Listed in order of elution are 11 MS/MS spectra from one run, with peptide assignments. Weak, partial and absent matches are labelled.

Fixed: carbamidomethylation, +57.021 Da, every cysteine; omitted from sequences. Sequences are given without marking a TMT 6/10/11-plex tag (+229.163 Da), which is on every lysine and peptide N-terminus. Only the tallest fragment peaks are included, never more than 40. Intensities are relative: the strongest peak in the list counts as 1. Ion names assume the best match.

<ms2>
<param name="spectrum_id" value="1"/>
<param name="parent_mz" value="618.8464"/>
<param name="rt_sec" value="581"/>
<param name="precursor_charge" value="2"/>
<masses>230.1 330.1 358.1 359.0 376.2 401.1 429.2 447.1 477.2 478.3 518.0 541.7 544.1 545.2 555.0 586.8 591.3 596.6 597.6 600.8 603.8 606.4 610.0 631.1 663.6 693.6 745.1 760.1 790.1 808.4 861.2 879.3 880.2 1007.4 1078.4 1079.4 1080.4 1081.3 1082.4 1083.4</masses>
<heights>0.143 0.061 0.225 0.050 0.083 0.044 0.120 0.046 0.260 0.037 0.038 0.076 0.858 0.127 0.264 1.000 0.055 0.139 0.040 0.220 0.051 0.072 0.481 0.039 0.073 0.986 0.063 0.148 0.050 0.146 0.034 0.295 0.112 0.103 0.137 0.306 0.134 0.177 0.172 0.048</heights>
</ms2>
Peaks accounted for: {"376.2": "y1 +K", "477.2": "y2 +T", "606.4": "y3 +E", "808.4": "y5 +DS", "879.3": "y6 +A", "358.1": "b1 +Q", "429.2": "b2 +A", "544.1": "b3 +D", "631.1": "b4 +S", "760.1": "b5 +E", "330.1": "a1", "401.1": "a2", "610.0": "precursor-H2O^2", "359.0": "b1 isotope", "478.3": "y2 isotope", "545.2": "b3 isotope", "880.2": "y6 isotope"}
Likeliest peptide: QADSETK (0.99)
Explained intensity: 42% | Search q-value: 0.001

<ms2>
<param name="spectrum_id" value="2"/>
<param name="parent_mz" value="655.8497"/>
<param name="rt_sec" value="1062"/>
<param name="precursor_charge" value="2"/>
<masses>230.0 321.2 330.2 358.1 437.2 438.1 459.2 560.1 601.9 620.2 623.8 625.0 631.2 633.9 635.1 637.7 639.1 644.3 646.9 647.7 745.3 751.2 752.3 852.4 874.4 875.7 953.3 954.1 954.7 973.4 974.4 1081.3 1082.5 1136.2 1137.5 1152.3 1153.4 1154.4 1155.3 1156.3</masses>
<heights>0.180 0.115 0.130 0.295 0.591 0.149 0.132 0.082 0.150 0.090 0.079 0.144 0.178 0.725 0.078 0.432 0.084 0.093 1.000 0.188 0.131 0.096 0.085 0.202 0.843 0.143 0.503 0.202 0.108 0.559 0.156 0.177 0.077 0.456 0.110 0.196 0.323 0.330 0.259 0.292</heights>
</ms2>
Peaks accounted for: {"437.2": "y3 +VYR", "751.2": "y6 +ANE", "852.4": "y7 +T", "953.3": "y8 +T", "358.1": "b1 +Q", "459.2": "b2 +T", "560.1": "b3 +T", "631.2": "b4 +A", "745.3": "b5 +N", "874.4": "b6 +E", "973.4": "b7 +V", "321.2": "y2-NH3", "330.2": "a1", "646.9": "precursor-H2O^2", "438.1": "y3 isotope", "954.1": "y8 isotope", "974.4": "b7 isotope"}
Likeliest peptide: QTTANEVYR (0.99)
Explained intensity: 53% | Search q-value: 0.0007

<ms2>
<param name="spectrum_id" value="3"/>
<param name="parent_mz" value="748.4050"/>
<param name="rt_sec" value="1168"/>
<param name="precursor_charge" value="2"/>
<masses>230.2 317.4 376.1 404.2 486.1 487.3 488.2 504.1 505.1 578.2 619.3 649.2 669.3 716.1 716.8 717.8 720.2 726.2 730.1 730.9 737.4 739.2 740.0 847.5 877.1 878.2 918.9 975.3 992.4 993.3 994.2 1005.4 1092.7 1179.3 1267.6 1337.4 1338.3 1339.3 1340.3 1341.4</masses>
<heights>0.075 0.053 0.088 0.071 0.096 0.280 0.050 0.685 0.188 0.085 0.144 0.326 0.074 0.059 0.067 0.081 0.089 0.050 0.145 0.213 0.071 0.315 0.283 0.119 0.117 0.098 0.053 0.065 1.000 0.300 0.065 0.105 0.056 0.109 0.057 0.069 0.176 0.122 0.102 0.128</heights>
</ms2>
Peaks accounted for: {"504.1": "y2 +QK", "619.3": "y3 +D", "847.5": "y5 +VE", "1005.4": "y7 +SA", "1092.7": "y8 +S", "1179.3": "y9 +S", "404.2": "b2 +SS", "578.2": "b4 +SS", "649.2": "b5 +A", "877.1": "b7 +VE", "992.4": "b8 +D", "486.1": "y2-H2O", "487.3": "y2-NH3", "975.3": "b8-NH3", "720.2": "a6", "376.1": "y1 or a2", "730.1": "b6-H2O or y4-H2O", "739.2": "precursor-H2O^2", "488.2": "y2-NH3 isotope", "505.1": "y2 isotope", "993.3": "b8 isotope"}
Likeliest peptide: SSSSAVEDQK (0.99)
Explained intensity: 70% | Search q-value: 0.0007

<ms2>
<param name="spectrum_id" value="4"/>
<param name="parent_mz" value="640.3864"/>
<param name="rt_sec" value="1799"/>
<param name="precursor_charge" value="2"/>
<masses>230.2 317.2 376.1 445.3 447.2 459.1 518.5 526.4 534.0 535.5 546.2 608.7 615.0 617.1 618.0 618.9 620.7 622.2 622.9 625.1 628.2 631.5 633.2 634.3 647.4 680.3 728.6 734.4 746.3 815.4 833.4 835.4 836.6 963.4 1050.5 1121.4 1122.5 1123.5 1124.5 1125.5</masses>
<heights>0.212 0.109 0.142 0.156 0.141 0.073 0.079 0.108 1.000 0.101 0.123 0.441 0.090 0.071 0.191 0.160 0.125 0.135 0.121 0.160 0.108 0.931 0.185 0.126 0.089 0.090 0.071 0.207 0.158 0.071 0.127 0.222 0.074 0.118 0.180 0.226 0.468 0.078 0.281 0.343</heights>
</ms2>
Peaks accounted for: {"376.1": "y1 +K", "447.2": "y2 +A", "647.4": "y4 +LS", "734.4": "y5 +S", "835.4": "y6 +T", "963.4": "y7 +Q", "317.2": "b1 +S", "445.3": "b2 +Q", "546.2": "b3 +T", "633.2": "b4 +S", "746.3": "b5 +L", "833.4": "b6 +S", "815.4": "b6-H2O", "631.5": "precursor-H2O^2", "836.6": "y6 isotope"}
Likeliest peptide: SQTSLSAK (0.99)
Explained intensity: 36% | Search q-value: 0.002

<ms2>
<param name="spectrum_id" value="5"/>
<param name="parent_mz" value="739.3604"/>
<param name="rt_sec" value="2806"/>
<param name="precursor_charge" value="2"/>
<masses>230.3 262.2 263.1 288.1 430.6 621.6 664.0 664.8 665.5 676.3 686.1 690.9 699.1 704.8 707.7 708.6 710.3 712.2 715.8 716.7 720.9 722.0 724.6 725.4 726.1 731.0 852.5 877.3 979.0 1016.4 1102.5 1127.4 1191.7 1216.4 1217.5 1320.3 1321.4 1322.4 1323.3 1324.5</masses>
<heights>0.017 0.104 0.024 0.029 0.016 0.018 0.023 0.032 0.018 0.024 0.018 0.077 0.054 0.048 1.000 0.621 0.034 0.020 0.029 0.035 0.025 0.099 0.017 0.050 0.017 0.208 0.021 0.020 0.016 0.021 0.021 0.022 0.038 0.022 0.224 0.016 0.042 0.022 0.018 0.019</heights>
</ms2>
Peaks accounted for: {"262.2": "y2 +SR", "1216.4": "b9"}
Likeliest peptide: FNSVSSYSDSR (0.60)

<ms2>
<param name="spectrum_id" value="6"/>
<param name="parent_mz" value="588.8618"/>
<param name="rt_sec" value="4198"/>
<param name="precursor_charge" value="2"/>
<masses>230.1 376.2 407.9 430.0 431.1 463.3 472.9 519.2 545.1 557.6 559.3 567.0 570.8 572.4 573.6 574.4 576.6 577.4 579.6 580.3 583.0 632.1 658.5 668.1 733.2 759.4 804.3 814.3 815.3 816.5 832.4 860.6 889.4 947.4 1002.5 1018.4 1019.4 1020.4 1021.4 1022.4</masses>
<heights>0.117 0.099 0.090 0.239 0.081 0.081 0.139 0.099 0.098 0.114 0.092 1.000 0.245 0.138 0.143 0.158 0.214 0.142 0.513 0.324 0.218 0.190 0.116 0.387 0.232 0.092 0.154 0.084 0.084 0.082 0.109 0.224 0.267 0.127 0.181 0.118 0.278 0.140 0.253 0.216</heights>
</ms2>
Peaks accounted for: {"545.1": "y5", "658.5": "y6 +I", "759.4": "y7 +T", "860.6": "y8 +T", "519.2": "b3 +STT", "632.1": "b4 +I", "733.2": "b5 +T", "832.4": "b6 +V", "889.4": "b7 +G", "1002.5": "b8 +L", "814.3": "b6-H2O", "579.6": "precursor-H2O^2"}
Likeliest peptide: STTITVGLR (0.99)
Explained intensity: 29% | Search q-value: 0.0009

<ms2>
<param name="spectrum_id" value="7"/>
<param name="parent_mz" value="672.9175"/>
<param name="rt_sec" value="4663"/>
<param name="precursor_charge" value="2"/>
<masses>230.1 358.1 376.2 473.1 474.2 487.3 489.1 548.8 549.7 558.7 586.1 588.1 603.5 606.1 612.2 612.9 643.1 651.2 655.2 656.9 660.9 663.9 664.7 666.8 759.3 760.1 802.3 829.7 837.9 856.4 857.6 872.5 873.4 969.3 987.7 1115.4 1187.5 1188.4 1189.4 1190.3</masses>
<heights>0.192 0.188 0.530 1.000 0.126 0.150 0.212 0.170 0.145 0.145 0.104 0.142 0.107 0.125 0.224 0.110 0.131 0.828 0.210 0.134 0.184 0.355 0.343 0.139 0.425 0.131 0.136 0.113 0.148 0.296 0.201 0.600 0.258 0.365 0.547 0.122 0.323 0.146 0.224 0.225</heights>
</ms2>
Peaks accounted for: {"376.2": "y1 +K", "489.1": "y2 +I", "588.1": "y3 +V", "759.3": "y5 +GN", "872.5": "y6 +I", "987.7": "y7 +D", "358.1": "b1 +Q", "473.1": "b2 +D", "586.1": "b3 +I", "643.1": "b4 +G", "856.4": "b6 +NV", "969.3": "b7 +I", "663.9": "precursor-H2O^2", "474.2": "b2 isotope", "760.1": "y5 isotope", "857.6": "b6 isotope", "873.4": "y6 isotope"}
Likeliest peptide: QDIGNVIK (0.99)
Explained intensity: 55% | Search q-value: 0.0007

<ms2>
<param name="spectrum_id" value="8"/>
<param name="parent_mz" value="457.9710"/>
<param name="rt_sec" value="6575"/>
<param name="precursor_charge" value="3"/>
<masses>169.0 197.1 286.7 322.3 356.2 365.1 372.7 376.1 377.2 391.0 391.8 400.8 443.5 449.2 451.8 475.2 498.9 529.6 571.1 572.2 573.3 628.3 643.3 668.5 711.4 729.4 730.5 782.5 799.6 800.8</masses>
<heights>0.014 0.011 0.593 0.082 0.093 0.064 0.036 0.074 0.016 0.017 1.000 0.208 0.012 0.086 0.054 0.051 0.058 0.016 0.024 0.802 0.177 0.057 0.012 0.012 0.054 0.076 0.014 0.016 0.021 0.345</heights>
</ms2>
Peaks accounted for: {"376.1": "y1 +K", "475.2": "y2 +V", "572.2": "y3 +P", "286.7": "y3^2", "322.3": "y4^2 +A", "372.7": "y5^2 +T", "628.3": "b4", "729.4": "b5 +T", "365.1": "b5^2", "400.8": "b6^2 +A", "449.2": "b7^2 +P", "498.9": "b8^2 +V", "711.4": "b5-H2O", "356.2": "b5-H2O^2", "391.8": "b6-H2O^2", "451.8": "precursor-H2O^3", "377.2": "y1 isotope", "573.3": "y3 isotope", "730.5": "b5 isotope"}
Likeliest peptide: VSLVTAPVK (0.99)
Explained intensity: 88% | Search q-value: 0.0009

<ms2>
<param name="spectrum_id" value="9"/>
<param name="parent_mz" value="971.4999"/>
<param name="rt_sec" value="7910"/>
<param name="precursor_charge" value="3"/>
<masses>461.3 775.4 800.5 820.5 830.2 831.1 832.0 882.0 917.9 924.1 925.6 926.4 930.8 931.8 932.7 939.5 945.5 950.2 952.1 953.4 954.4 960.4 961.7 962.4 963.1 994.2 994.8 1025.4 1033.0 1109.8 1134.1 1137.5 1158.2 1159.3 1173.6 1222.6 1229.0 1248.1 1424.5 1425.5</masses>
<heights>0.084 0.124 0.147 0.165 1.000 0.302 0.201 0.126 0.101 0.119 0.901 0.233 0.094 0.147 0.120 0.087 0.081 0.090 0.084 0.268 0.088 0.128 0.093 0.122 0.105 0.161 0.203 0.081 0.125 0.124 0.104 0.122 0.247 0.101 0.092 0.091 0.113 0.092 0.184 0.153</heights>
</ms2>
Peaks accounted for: {"461.3": "y4", "830.2": "y8", "994.8": "y20^2", "925.6": "b7", "1222.6": "b10 +PSL", "882.0": "b16-H2O^2", "1033.0": "b19-H2O^2", "831.1": "y8 isotope"}
Likeliest peptide: TLLGDPVPSLSDPASTSSQPGSQSQAR (0.90)
Explained intensity: 40% | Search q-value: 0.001

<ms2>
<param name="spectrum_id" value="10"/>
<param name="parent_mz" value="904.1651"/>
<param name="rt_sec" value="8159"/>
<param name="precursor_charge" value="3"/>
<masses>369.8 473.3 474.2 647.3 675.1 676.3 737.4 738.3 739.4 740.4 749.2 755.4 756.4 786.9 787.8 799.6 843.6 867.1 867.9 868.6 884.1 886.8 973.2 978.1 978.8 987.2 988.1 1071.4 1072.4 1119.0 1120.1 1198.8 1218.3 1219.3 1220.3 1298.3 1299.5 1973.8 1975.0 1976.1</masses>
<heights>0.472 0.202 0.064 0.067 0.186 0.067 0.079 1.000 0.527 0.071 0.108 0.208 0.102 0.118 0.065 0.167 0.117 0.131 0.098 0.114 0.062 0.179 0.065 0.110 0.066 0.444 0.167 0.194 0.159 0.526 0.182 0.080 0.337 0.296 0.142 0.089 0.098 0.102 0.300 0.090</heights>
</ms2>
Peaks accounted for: {"473.3": "y2 +PK", "738.3": "y5 +PPA", "369.8": "y5^2", "867.1": "y6 +E", "675.1": "b4", "1071.4": "b8", "1218.3": "b9 +M[+15.9949]", "786.9": "b13^2", "843.6": "b14^2 +L", "886.8": "b15^2 +S", "987.2": "b17^2 +AE", "755.4": "b5-NH3", "1298.3": "b10-NH3", "749.2": "b12-H2O^2", "978.1": "b17-H2O^2", "647.3": "a4", "474.2": "y2 isotope", "676.3": "b4 isotope", "739.4": "y5 isotope", "756.4": "b5-NH3 isotope", "1072.4": "b8 isotope", "1219.3": "b9 isotope"}
Likeliest peptide: QSTEPSIVM[+15.9949]PSIGLSAEPPAPK (0.90)
Explained intensity: 68% | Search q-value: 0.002

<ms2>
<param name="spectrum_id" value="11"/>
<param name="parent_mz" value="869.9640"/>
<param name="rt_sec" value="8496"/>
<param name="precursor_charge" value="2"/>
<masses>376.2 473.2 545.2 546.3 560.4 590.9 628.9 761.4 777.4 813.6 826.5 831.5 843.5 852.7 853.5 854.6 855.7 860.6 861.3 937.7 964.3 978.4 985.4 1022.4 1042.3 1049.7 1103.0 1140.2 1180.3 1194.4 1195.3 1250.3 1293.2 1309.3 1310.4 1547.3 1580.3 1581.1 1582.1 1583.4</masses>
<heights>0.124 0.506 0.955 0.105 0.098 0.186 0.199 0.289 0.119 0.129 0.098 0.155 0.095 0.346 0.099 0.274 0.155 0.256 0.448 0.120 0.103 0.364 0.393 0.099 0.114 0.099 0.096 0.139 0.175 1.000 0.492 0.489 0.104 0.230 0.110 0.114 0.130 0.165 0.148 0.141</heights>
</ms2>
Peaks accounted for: {"831.5": "y8", "978.4": "y9 +F", "1194.4": "y11 +SE", "1309.3": "y12 +D", "545.2": "b3 +SID", "761.4": "b5 +SE", "1180.3": "b9", "861.3": "precursor-H2O^2", "546.3": "b3 isotope", "1195.3": "y11 isotope", "1310.4": "y12 isotope"}
Likeliest peptide: SIDSEFSNAIASIR (0.90)
Explained intensity: 46% | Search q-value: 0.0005

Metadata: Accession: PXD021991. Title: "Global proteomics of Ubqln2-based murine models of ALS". Organisms in this study: Homo sapiens and Mus musculus. Experimental condition: material: hippocampus; tmt channels: Ubqln2 knockout and wild type littermates mixed; method: TMT10-plex SPS-MS3, Orbitrap Fusion; fraction: 7. The digestion used trypsin. The spectra were recorded with CID fragmentation. Low-resolution MS/MS; allow 0.5 m/z on fragment masses.